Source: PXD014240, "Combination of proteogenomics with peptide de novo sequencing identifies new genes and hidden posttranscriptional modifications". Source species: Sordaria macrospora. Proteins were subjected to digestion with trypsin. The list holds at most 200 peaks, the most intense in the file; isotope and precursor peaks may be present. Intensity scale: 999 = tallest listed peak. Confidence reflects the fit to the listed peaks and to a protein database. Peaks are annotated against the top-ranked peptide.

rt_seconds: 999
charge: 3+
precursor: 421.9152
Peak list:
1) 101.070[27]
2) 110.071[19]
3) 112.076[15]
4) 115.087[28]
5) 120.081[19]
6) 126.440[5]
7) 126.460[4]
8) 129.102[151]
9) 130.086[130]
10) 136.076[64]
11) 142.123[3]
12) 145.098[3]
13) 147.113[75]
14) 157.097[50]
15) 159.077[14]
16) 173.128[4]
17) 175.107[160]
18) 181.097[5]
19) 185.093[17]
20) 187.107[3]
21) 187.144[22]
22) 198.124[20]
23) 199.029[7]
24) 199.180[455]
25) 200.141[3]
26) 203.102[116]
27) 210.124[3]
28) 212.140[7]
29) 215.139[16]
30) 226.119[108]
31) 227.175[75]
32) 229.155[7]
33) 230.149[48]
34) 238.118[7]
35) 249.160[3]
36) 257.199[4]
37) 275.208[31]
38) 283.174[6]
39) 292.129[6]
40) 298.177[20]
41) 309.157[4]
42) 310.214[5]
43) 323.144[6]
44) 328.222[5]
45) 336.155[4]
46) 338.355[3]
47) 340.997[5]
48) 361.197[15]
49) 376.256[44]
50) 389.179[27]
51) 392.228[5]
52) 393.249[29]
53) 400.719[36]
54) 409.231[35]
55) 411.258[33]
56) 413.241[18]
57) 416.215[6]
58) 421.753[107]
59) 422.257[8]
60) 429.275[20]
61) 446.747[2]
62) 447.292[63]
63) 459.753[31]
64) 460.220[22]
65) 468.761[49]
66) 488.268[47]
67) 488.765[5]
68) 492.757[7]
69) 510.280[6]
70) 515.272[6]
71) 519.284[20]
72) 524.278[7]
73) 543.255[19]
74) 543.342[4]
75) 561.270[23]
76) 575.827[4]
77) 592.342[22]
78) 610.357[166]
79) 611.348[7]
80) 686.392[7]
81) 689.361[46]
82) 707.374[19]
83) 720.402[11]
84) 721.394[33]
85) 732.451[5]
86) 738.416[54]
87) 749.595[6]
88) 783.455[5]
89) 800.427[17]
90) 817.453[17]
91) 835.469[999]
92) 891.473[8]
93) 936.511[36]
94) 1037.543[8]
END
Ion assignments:
* 147.113 = y1+
* 275.208 = y2+
* 376.256 = y3+
* 447.292 = y4+
* 610.357 = y5+
* 738.416 = y6+
* 835.469 = y7+
* 936.511 = y8+
* 468.761 = y8++
* 519.284 = y9++
* 575.827 = y10++
* 227.175 = b2+
* 328.222 = b3+
* 429.275 = b4+
* 817.453 = b7+
* 129.102 = y1-H2O+
* 130.086 = y1-NH3+
* 257.199 = y2-H2O+
* 592.342 = y5-H2O+
* 720.402 = y6-H2O+
* 721.394 = y6-NH3+
* 361.197 = y6-NH3++
* 409.231 = y7-H2O++
* 459.753 = y8-H2O++
* 510.280 = y9-H2O++
* 310.214 = b3-H2O+
* 411.258 = b4-H2O+
* 800.427 = b7-NH3+
* 199.180 = a2+
* 175.107 = int(TT-CO)
* 185.093 = int(TT-H2O)
* 187.144 = int(IT-CO)
* 198.124 = int(PQ-CO)
* 203.102 = int(TT)
* 212.140 = int(TK-H2O)
* 215.139 = int(IT)
* 226.119 = int(PQ)
* 230.149 = int(TK)
* 292.129 = int(QY)
* 336.155 = int(YAT)
* 389.179 = int(PQY)
* 413.241 = int(ITTP)
* 460.220 = int(PQYA)
* 561.270 = int(PQYAT)
* 689.361 = int(PQYATK)
* 101.070 = immonium Q
* 136.076 = immonium Y
Peptide: LITTPQYATKK (confidence 99%)
Mods: none
Mass error: +0.3 ppm
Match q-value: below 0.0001
Protein: Hemerythrin-like domain-containing protein (SMACR_01557, A0A8S8ZWT3)
Order not shown by the fragments: none